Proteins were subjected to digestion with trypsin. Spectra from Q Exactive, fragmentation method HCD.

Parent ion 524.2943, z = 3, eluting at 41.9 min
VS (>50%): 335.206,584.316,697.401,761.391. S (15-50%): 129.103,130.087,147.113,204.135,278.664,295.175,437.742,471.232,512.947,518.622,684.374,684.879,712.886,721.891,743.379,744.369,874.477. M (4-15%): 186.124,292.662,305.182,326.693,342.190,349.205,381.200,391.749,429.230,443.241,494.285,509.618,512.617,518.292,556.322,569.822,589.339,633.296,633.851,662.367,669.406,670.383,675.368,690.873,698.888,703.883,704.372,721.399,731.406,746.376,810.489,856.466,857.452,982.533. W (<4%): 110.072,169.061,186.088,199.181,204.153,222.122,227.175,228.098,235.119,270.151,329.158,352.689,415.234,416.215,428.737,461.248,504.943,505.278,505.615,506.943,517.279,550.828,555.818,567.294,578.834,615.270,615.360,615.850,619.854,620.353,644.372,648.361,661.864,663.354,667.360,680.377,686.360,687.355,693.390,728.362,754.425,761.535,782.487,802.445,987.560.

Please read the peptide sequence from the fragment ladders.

The neutral mass of the precursor (m/z 524.2943, 3+) is 1569.861 Da.

y fragments, read from the C-terminus, starting with one water and one proton (19.018):
y1 147.113: +128.095 = K
y2 204.135: +57.022 = G
y3 305.182: +101.047 = T
y5 589.339: +284.157 = a gap that fits Q + R (order open)
y6 704.372: +115.033 = D
y7 761.391: +57.019 = G
y8 874.477: +113.086 = L/I
y9 987.560: +113.083 = L/I
Last y -> MH+ (whole peptide): 583.31 = residues left unassigned

b series, N-terminal end first, starting from the mass of a proton (1.007):
b2 186.088: +185.081 = a gap that fits A + N, or G + Q (order open)
b3 342.190: +156.102 = R
b4 471.232: +129.042 = E
b5 584.316: +113.084 = L/I
b6 697.401: +113.085 = L/I
b7 810.489: +113.088 = L/I
b9 982.533: +172.044 = a gap that fits D + G (order open)

Sequence with mass gaps: [185.081 Da]RELLLGD[284.157 Da]TGK. Read L as L or I.

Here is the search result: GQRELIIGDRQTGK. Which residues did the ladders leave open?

GQ accounts for the 185.081 gap (calc. 185.080).
RQ accounts for the 284.157 gap (calc. 284.160).
Peptide mass: 1569.859 Da (calculated).

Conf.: high
Annotation: 129.103 is y1-H2O, 130.087 is y1-NH3, 147.113 is y1, 169.061 is b2-NH3, 186.088 is b2, 186.124 is y2-H2O, 199.181 is internal-LI-CO, 204.135 is y2, 227.175 is internal-LI, 292.662 is b5²⁺, 295.175 is y5²⁺, 305.182 is y3, 329.158 is internal-GDR, 342.190 is b3, 349.205 is b6²⁺, 352.689 is y6²⁺, 381.200 is y7²⁺, 415.234 is y4-H2O, 416.215 is y4-NH3, 428.737 is y8-H2O²⁺, 429.230 is y8-NH3²⁺, 437.742 is y8²⁺, 443.241 is a4, 471.232 is b4, 494.285 is y9²⁺, 518.292 is p-H2O³⁺, 518.622 is p-NH3³⁺, 550.828 is y10²⁺, 556.322 is a5, 567.294 is b5-NH3, 569.822 is b10²⁺, 584.316 is b5, 589.339 is y5, 633.851 is b11²⁺, 669.406 is a6, 675.368 is b12-H2O²⁺, 680.377 is b6-NH3, 684.374 is b12²⁺, 684.879 is y12-NH3²⁺, 686.360 is y6-H2O, 697.401 is b6, 703.883 is b13-H2O²⁺, 704.372 is y6, 712.886 is b13²⁺, 743.379 is y7-H2O, 744.369 is y7-NH3, 761.391 is y7, 782.487 is a7, 810.489 is b7, 856.466 is y8-H2O, 857.452 is y8-NH3, 874.477 is y8, 982.533 is b9, 987.560 is y9